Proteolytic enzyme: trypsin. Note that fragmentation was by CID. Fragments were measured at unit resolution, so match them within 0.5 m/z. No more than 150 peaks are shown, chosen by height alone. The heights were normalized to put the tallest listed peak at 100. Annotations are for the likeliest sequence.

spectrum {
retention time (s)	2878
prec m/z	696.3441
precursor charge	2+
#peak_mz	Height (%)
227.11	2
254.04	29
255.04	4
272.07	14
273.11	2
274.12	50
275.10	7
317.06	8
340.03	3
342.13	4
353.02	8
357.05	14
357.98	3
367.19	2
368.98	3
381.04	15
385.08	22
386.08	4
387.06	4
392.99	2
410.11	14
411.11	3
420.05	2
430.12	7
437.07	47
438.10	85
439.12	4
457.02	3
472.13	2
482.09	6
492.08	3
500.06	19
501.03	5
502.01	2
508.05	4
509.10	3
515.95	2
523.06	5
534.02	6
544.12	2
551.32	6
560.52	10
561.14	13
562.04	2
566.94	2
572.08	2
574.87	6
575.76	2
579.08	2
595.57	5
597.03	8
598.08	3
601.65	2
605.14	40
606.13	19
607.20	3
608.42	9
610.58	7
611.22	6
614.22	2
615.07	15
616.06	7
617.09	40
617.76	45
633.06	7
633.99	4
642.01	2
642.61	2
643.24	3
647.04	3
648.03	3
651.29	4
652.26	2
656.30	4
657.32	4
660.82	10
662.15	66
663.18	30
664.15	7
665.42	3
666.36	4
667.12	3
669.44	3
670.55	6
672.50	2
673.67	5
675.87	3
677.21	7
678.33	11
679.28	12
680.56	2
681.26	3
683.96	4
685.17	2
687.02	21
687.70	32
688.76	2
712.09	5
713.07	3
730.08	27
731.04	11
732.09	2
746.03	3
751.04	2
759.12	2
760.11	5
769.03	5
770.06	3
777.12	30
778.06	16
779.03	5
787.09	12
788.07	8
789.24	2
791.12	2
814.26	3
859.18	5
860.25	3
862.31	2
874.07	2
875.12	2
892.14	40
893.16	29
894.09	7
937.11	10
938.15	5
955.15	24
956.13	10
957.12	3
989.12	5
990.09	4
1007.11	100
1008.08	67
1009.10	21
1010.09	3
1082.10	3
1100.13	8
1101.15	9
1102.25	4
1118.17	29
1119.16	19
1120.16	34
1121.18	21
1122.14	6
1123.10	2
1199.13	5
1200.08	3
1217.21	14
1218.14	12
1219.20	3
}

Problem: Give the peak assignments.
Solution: 274.12 y2, 437.07 y3, 508.05 y4, 605.14 y5, 662.15 y6, 777.12 y7, 892.14 y8, 1007.11 y9, 1120.16 y10, 560.52 y10^2+, 617.09 y11^2+, 660.82 y12^2+, 272.07 b3, 385.08 b4, 500.06 b5, 615.07 b6, 730.08 b7, 787.09 b8, 955.15 b10, 1118.17 b11, 1217.21 b12, 760.11 y7-NH3, 254.04 b3-H2O, 482.09 b5-H2O, 597.03 b6-H2O, 712.09 b7-H2O, 937.11 b10-H2O, 357.05 a4, 472.13 a5, 687.02 precursor-H2O^2+, 386.08 b4 isotope, 501.03 b5 isotope, 598.08 b6-H2O isotope, 606.13 y5 isotope, 616.06 b6 isotope, 663.18 y6 isotope, 713.07 b7-H2O isotope, 731.04 b7 isotope, 778.06 y7 isotope, 788.07 b8 isotope, 893.16 y8 isotope, 938.15 b10-H2O isotope, 956.13 b10 isotope, 1008.08 y9 isotope, 1119.16 b11 isotope, 1121.18 y10 isotope, 1218.14 b12 isotope

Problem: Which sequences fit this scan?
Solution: ASLLDDDGPAYVR 99%

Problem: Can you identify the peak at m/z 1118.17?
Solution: Peak at m/z 1118.17, assigned b11: the first 11 residues (ASLLDDDGPAY), charge 1+.